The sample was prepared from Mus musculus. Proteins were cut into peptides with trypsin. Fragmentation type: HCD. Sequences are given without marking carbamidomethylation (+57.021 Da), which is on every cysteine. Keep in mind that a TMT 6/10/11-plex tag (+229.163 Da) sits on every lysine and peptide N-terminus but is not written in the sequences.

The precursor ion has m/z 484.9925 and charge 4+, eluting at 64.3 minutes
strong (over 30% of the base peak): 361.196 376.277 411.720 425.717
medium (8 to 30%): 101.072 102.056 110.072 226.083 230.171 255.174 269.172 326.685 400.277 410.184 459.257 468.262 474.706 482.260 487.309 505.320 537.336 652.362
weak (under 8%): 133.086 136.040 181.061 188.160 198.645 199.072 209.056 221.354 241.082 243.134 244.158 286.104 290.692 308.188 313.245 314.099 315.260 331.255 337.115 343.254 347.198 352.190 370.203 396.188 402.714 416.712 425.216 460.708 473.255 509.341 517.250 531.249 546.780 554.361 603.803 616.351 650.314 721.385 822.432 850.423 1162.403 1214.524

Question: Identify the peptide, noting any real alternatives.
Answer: IGHDS(ph)ELENQEK
Confidence: 99%

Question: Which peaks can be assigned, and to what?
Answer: 101.072 -> imm(Q) | 102.056 -> imm(E) | 110.072 -> imm(H) | 230.171 -> whole tag | 243.134 -> int(EL) | 244.158 -> y2-18^2 | 269.172 -> b3^2 | 308.188 -> y3-18^2 | 315.260 -> a1 | 326.685 -> b4^2 | 343.254 -> b1 | 361.196 -> b5-98^2 | 376.277 -> y1 | 400.277 -> b2 | 410.184 -> b5^2 | 425.717 -> b6-98^2 | 474.706 -> b6^2 | 482.260 -> b7-98^2 | 487.309 -> y2-18 | 505.320 -> y2 | 509.341 -> a3 | 531.249 -> b7^2 | 537.336 -> b3 | 546.780 -> b8-98^2 | 603.803 -> b9-98^2 | 616.351 -> y3-17 | 652.362 -> b4 | 721.385 -> b5-98 | 850.423 -> b6-98

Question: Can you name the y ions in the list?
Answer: y1 and y2.

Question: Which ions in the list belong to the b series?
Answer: b1, b2, b3, b4, b5, b6 and b7.

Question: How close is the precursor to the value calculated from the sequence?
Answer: Error in ppm: +3.3 (calculated m/z 484.9909).

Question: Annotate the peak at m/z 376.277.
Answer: The peak at m/z 376.277 comes from y1, that is, the last residue (K), charge 1+.